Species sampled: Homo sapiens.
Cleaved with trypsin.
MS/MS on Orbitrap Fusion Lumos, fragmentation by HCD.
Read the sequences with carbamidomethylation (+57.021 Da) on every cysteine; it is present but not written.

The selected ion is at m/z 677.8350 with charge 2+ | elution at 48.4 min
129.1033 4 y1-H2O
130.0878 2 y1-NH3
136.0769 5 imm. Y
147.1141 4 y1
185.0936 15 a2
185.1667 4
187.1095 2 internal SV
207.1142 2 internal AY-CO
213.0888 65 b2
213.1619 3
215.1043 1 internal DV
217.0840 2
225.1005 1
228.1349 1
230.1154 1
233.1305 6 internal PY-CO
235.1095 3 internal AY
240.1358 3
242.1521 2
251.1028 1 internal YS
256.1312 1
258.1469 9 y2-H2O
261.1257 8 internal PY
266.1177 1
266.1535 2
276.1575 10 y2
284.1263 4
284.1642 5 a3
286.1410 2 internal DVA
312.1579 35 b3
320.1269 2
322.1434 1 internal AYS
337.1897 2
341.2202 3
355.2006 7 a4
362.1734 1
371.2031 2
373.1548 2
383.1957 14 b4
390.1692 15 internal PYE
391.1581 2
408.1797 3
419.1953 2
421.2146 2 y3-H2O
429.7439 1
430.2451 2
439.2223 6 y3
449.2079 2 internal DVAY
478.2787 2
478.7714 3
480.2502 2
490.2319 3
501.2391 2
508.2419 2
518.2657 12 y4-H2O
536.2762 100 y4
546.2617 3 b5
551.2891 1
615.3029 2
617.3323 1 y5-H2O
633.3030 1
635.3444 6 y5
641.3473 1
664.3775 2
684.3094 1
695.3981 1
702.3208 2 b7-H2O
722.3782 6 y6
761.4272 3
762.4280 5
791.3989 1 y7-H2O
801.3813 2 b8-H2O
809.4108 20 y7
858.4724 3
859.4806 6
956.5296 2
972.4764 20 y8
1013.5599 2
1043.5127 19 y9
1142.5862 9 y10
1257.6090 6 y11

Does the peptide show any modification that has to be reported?
No, none to report.

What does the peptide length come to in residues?
The peptide has 12 residues.

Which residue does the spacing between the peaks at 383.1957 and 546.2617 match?
Here the gap is 163.0660, a match for tyrosine (Y) with its residue mass of 163.0633.

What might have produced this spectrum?
#1 PDVAYSSVPYEK 0.99

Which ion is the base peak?
Ion y4 is the peak at m/z 536.2762: the last 4 residues (PYEK), charge 1+.

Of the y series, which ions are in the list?
y1, y2, y3, y4, y5, y6, y7, y8, y9, y10 and y11.

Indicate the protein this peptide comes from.
Leukotriene A-4 hydrolase (LTA4H, P09960), residues 375 to 386.